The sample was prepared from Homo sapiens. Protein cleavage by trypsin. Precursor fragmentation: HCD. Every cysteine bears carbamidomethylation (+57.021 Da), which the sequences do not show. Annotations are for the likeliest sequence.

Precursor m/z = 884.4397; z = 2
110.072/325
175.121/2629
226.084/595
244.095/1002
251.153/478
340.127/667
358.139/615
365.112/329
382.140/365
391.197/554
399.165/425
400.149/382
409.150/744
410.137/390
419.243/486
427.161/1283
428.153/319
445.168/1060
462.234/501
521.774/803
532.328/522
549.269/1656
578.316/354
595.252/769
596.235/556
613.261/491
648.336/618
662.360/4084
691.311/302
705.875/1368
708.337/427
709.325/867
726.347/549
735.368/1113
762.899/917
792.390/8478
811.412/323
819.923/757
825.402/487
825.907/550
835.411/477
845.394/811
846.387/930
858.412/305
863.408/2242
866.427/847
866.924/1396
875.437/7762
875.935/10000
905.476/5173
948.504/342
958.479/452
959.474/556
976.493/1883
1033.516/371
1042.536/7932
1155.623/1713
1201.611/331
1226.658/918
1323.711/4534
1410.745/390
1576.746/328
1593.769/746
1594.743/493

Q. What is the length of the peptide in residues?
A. The peptide is 17 residues long.

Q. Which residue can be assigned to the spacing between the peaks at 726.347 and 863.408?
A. It works out to 137.061, which fits histidine (H) (residue mass 137.059).

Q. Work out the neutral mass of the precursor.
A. Computed: 1766.865 Da. Method: (m/z − 1.00728) × 2.

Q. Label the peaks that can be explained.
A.
- 110.072: imm(H)
- 175.121: y1
- 226.084: b2-18
- 244.095: b2
- 251.153: int LH
- 340.127: b3-18
- 358.139: b3
- 391.197: y3
- 419.243: int PALH
- 427.161: b4-18
- 445.168: b4
- 462.234: y4
- 521.774: y10^2
- 532.328: int PALHI
- 549.269: y5
- 578.316: y11^2
- 595.252: b6-18
- 596.235: b6-17
- 613.261: b6
- 648.336: y6
- 662.360: y13^2
- 705.875: y14^2
- 708.337: b7-18
- 709.325: b7-17
- 726.347: b7
- 735.368: y7
- 762.899: y15^2
- 792.390: y8
- 811.412: y16-17^2
- 819.923: y16^2
- 835.411: a8
- 845.394: b8-18
- 846.387: b8-17
- 863.408: b8
- 875.437: p-18^2
- 875.935: p-17^2
- 905.476: y9
- 948.504: a9
- 958.479: b9-18
- 959.474: b9-17
- 976.493: b9
- 1033.516: b10
- 1042.536: y10
- 1155.623: y11
- 1201.611: b12-18
- 1226.658: y12
- 1323.711: y13
- 1410.745: y14
- 1576.746: b16-17
- 1593.769: b16

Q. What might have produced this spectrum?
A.
1. ENNSPALHIGSVSATDR - 0.99

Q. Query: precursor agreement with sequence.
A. Error +5.7 ppm vs. calculated m/z 884.4346.

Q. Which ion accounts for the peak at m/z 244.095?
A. The m/z 244.095 peak is b2, meaning the first 2 residues (EN), charge 1+.